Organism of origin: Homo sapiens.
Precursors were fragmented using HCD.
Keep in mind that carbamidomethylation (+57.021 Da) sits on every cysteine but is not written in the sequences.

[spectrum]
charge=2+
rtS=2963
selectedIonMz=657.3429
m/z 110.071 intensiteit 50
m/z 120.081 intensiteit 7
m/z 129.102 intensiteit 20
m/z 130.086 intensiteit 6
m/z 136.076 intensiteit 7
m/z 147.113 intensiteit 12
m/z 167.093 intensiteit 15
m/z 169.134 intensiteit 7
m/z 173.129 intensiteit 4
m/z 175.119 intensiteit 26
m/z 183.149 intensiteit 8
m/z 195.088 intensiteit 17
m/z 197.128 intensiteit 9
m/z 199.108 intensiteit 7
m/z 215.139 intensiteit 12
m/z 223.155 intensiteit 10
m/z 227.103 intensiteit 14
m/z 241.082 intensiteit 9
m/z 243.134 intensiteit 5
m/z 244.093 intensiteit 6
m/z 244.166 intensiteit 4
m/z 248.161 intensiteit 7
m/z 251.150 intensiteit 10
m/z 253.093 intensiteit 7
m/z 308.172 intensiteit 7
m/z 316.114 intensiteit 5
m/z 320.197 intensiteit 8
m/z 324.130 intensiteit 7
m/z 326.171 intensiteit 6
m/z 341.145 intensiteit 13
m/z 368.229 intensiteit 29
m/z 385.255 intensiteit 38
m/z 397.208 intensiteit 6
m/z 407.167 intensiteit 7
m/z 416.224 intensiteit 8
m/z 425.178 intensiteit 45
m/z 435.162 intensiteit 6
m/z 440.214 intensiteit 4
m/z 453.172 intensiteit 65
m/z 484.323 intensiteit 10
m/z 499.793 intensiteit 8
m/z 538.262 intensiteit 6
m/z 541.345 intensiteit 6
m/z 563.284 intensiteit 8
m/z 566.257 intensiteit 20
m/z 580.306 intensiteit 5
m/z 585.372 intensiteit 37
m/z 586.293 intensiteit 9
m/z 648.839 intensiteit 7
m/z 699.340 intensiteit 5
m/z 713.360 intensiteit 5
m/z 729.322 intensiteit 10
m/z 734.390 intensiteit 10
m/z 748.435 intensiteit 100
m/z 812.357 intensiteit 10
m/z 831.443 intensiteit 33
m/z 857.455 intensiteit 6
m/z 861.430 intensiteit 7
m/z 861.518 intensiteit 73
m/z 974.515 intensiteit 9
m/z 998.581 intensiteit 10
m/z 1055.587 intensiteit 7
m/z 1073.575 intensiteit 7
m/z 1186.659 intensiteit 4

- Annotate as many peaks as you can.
  * 748.435 = y6+
* 861.518 = y7+
* 453.172 = b4+
* 110.071 = H immonium
* 425.178 = a4+
* 385.255 = y3+
* 585.372 = y5+
* 368.229 = y3-NH3+
* 175.119 = y1+
* 566.257 = b5+
* 195.088 = internal-GH
* 167.093 = internal-GH-CO
* 484.323 = y4+
* 812.357 = b7-H2O+
* 251.150 = internal-HL
* 729.322 = b6+
* 998.581 = y8+
* 223.155 = internal-HL-CO
* 241.082 = b2-H2O+
* 197.128 = internal-VP
* 499.793 = y8++
* 308.172 = internal-GHL
* 136.076 = Y immonium
* 169.134 = internal-VP-CO
* 324.130 = internal-EGH
* 648.839 = prec-NH3++
* 435.162 = b4-H2O+
* 538.262 = a5+
* 316.114 = b3+

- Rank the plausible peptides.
  1. [+42.0106]-SEGHLYTVPIR - very high, 99%

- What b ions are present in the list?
  b3, b4, b5 and b6.

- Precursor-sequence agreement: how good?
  -4.8 ppm, based on a calculated m/z of 657.3461.

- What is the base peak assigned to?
  The signal at m/z 748.435 is annotated y6+: the last 6 residues (YTVPIR), charge 1+.